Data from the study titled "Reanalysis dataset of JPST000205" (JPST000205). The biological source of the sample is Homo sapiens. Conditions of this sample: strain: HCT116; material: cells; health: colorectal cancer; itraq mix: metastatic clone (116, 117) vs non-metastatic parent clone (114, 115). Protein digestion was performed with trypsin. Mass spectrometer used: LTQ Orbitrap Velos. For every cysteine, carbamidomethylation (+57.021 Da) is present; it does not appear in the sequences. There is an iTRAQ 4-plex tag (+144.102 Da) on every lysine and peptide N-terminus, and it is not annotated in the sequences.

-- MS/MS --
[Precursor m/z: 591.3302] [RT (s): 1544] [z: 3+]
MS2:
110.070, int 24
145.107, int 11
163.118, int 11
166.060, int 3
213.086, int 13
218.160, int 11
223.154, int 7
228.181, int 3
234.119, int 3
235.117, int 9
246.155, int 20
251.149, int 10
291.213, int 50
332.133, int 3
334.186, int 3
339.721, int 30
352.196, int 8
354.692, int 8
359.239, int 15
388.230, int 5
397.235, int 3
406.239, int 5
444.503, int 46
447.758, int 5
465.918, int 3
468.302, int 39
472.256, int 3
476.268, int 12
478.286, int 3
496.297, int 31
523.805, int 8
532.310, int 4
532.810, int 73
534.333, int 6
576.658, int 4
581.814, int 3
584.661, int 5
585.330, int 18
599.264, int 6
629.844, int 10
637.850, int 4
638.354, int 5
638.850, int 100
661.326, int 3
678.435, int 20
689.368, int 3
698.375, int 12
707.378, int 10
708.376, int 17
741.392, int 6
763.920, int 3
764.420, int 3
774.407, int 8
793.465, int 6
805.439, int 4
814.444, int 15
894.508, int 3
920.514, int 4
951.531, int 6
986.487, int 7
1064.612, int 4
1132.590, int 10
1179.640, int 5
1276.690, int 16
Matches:
1. TLHPDLGTDKDK, probability 0.99
PTMs: only the fixed ones
Formula: C69[13C]9H130N19[15N]3O24
Monoisotopic mass: 1770.9841 Da
Error: -8.7 ppm
Explained intensity: 79%
Cleavages seen: 11 of 11
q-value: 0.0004
Protein match: L-lactate dehydrogenase A chain (LDHA, P00338)
Location: 213-224
Species: Homo sapiens
Order not fixed by the main ion series: none
Peak assignments:
110.070 imm. H
145.107 whole tag
213.086 int PD
218.160 a1
223.154 int LH-CO
235.117 int HP
246.155 b1
251.149 int LH
291.213 y1
339.721 y3 2+
354.692 b5 2+
359.239 b2
388.230 y2-H2O
397.235 y4 2+
406.239 y2
447.758 y5 2+
468.302 a3
476.268 y6 2+
478.286 b3-H2O
496.297 b3
523.805 y7-H2O 2+
532.810 y7 2+
581.814 y8-NH3 2+
585.330 p-H2O 3+
599.264 int PDLGTD
629.844 y9-H2O 2+
638.850 y9 2+
678.435 y3
698.375 y10-H2O 2+
707.378 y10 2+
708.376 b5
741.392 b11 2+
763.920 y11 2+
764.420 y11 2+ iso1
793.465 y4
894.508 y5
951.531 y6
1064.612 y7
1179.640 y8
1276.690 y9